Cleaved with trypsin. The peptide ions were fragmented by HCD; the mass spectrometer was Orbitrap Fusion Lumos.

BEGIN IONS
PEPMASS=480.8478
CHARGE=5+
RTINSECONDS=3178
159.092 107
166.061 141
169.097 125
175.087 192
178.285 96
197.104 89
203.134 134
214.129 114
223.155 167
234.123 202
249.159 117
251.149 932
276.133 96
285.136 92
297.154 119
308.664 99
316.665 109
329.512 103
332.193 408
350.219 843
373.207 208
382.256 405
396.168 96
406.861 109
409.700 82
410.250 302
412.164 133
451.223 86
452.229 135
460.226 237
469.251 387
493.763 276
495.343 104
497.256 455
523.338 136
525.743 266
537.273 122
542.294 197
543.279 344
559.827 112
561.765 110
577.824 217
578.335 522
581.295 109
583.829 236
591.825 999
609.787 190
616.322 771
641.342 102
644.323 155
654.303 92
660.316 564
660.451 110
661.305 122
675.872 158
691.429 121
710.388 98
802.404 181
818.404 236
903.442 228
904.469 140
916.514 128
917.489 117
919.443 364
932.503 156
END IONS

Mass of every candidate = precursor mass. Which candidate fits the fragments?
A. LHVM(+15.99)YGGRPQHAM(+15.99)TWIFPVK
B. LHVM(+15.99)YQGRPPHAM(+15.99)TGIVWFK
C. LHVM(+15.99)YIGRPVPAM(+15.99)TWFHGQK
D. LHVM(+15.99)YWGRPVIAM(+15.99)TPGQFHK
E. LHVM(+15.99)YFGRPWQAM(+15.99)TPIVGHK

Which one? C, LHVM(+15.99)YIGRPVPAM(+15.99)TWFHGQK. The matched b and y ions number 4 for A, 4 for B, 20 for C, 6 for D and 4 for E.

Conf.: probable
What each peak is: imm. W = 159.09, int. PA = 169.10, int. GR = 214.13, a2 = 223.16, b2 = 251.15, int. FH = 285.14, y5^2 = 308.66, b8^3 = 329.51, y3 = 332.19, b3 = 350.22, y10^3 = 406.86, int. GRPV = 410.25, y7^2 = 452.23, y4 = 469.25, b8^2 = 493.76, b4 = 497.26, y8^2 = 525.74, b9^2 = 542.29, y14^3 = 543.28, b10^2 = 591.83, y10^2 = 609.79, y5 = 616.32, b5 = 660.32, b12^2 = 675.87, y6 = 802.40, y7 = 903.44